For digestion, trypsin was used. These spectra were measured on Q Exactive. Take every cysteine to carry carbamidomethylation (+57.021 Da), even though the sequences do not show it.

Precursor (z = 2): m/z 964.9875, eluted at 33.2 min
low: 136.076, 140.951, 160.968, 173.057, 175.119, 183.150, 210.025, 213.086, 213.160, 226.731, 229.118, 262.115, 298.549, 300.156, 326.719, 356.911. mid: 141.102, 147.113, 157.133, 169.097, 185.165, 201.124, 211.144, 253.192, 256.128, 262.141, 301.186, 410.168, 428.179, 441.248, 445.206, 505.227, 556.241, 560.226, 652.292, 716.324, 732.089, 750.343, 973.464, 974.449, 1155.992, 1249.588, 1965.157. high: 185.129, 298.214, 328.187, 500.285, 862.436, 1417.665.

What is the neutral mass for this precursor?
Multiplying (m/z − 1.00728) by 2 gives a neutral mass of 1927.960 Da.

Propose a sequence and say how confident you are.
LAIVDPASGDQPLFNEDK
Conf.: 99%

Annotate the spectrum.
147.113 y1, 262.141 y2, 505.227 y4, 652.292 y5, 862.436 y7, 1249.588 y11, 1417.665 y13, 185.129 b2, 298.214 b3, 973.464 y8-NH3, 157.133 a2, 141.102 int PA-CO, 169.097 int PA, 173.057 int GD, 183.150 int PL-CO, 185.165 int IV-CO, 211.144 int PL, 213.086 int DP, 213.160 int IV, 256.128 int PAS, 328.187 int IVD, 428.179 int PASGD, 556.241 int PASGDQ, 716.324 int PLFNED

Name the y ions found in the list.
y1, y2, y4, y5, y7, y11 and y13.

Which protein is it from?
Asparagine synthetase [glutamine-hydrolyzing] (LOC100797022, I1JHE4), residues 51 to 68; number of other genes with the same peptide: 6.

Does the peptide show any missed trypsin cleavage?
No, none.

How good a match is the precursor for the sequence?
+4.0 ppm, based on a calculated m/z of 964.9836.